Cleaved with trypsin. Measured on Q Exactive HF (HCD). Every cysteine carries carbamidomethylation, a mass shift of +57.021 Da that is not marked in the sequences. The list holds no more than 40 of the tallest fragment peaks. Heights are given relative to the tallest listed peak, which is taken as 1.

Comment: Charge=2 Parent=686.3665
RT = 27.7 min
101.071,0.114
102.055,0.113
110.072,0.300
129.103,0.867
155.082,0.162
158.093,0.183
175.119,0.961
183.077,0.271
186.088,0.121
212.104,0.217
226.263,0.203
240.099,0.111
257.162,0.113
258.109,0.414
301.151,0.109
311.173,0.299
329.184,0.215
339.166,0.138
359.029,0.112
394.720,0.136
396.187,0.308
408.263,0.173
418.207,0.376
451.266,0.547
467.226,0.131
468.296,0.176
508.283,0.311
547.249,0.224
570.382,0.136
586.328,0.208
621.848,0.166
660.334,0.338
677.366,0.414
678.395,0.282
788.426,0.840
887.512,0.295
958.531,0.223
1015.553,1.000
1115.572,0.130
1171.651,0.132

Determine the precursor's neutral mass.
1370.718 Da; that is (m/z − 1.00728) times 2.

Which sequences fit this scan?
* EAGVGAVKLEGGER, 0.99

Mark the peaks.
a1 102.055; y1-NH3 158.093; y1 175.119; b2-H2O 183.077; b3-H2O 240.099; b3 258.109; b4-H2O 339.166; y7 2+ 394.720; b5-H2O 396.187; y4 418.207; b6-H2O 467.226; y10 2+ 508.283; y5 547.249; y12 2+ 586.328; y13 2+ 621.848; y6 660.334; prec-H2O 2+ 677.366; y7 788.426; y8 887.512; y9 958.531; y10 1015.553; y12 1171.651